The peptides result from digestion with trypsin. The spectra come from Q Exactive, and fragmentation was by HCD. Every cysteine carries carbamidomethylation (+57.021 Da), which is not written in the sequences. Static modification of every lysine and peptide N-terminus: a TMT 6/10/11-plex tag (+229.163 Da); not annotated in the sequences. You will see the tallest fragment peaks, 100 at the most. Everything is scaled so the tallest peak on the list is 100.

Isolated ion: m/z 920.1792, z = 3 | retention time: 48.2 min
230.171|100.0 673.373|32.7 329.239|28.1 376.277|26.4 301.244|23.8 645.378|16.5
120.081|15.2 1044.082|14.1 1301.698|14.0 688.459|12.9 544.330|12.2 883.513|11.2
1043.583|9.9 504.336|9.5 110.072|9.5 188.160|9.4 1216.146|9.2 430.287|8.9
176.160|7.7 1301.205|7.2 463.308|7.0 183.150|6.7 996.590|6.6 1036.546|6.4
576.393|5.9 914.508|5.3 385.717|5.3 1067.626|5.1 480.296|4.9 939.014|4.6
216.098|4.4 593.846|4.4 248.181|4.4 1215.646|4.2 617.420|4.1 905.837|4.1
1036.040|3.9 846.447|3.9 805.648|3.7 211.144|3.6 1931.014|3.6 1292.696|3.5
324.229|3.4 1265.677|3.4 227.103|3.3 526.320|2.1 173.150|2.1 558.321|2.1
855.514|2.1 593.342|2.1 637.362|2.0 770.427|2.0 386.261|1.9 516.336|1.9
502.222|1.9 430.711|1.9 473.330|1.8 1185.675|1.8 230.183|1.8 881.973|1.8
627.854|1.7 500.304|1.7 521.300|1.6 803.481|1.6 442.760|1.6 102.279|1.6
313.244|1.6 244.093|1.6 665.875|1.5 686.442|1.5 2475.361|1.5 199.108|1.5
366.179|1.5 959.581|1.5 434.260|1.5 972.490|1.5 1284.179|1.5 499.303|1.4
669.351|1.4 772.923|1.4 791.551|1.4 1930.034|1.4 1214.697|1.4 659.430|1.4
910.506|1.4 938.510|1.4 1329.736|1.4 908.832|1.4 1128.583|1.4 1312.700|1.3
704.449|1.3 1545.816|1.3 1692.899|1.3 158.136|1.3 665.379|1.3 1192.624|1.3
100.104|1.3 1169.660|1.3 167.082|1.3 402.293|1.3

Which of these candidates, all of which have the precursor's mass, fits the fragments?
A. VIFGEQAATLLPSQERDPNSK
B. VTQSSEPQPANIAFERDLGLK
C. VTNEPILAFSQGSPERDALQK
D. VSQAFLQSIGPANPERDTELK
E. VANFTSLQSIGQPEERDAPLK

C (VTNEPILAFSQGSPERDALQK).

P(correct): 99%
Annotation:
m/z 376.277: y1
m/z 504.336: y2
m/z 617.420: y3
m/z 688.459: y4
m/z 803.481: y5
m/z 959.581: y6
m/z 480.296: y6++
m/z 1185.675: y8
m/z 593.342: y8++
m/z 1329.736: y10
m/z 665.379: y10++
m/z 772.923: y12++
m/z 846.447: y13++
m/z 881.973: y14++
m/z 938.510: y15++
m/z 1043.583: y17++
m/z 1215.646: y20++
m/z 329.239: b1
m/z 430.287: b2
m/z 544.330: b3
m/z 673.373: b4
m/z 770.427: b5
m/z 883.513: b6
m/z 996.590: b7
m/z 1067.626: b8
m/z 1214.697: b9
m/z 1036.040: b17++
m/z 627.854: y9-H2O++
m/z 1312.700: y10-NH3
m/z 526.320: b3-H2O
m/z 301.244: a1
m/z 402.293: a2
m/z 516.336: a3
m/z 645.378: a4
m/z 855.514: a6
m/z 914.508: prec-NH3+++
m/z 183.150: int. PI-CO
m/z 199.108: int. EP-CO
m/z 211.144: int. PI
m/z 216.098: int. TN
m/z 227.103: int. EP
m/z 244.093: int. NE
m/z 324.229: int. PIL
m/z 120.081: imm. F
m/z 230.171: intact tag
m/z 665.875: y10++ iso1
m/z 1036.546: b17++ iso1
m/z 1044.082: y17++ iso1
m/z 1216.146: y20++ iso1